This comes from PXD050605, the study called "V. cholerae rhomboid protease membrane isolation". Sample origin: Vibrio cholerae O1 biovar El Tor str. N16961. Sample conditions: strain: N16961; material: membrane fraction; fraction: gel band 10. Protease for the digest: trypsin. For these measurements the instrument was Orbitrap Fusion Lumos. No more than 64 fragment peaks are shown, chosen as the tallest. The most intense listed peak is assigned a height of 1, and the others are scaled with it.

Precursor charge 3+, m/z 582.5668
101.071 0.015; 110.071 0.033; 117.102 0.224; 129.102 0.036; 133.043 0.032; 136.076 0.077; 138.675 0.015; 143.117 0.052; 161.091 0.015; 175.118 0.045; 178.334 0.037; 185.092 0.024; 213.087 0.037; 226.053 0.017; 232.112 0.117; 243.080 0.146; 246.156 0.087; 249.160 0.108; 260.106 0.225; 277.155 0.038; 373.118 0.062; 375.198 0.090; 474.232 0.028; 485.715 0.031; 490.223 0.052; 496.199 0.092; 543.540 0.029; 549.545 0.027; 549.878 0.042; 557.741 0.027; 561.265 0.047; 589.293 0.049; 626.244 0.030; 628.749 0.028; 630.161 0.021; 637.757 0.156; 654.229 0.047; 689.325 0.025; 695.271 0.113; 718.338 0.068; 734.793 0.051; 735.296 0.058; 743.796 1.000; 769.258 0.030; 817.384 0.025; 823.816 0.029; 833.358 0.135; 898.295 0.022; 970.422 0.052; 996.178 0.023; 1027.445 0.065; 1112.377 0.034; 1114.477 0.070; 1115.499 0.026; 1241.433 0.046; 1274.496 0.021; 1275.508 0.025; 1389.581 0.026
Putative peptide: VC(cam)PDC(cam)SGHDEVDEAR (firm, 99%)
Mods: carbamidomethylation on C2 and carbamidomethylation on C5
Formula: C67H104N22O29S2
Calculated mass: 1744.6781 Da
Precursor error: +0.3 ppm
Matched intensity: 71%
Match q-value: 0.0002
Protein match: MSHA biogenesis protein MshE (VC_0405, Q9KUV7)
Position in protein: 455-469
Taxon: Vibrio cholerae
Interpreted peaks: 110.07 [imm(H)], 133.04 [imm(C(cam))], 175.12 [y1], 185.09 [PD-28 internal], 213.09 [PD internal], 232.11 [a2], 246.16 [y2], 260.11 [b2], 373.12 [C(cam)PD internal], 375.20 [y3], 485.72 [y8(2+)], 490.22 [y4], 496.20 [y13(3+)], 549.55 [y14(3+)], 549.88 [y14(3+) 13C], 557.74 [y10(2+)], 589.29 [y5], 637.76 [y11(2+)], 654.23 [PDC(cam)SGH internal], 695.27 [y12(2+)], 718.34 [y6], 734.79 [y13-18(2+)], 735.30 [y13-18(2+) 13C], 743.80 [y13(2+)], 823.82 [y14(2+)], 833.36 [y7], 970.42 [y8], 1027.45 [y9], 1114.48 [y10], 1274.50 [y11], 1275.51 [y11 13C]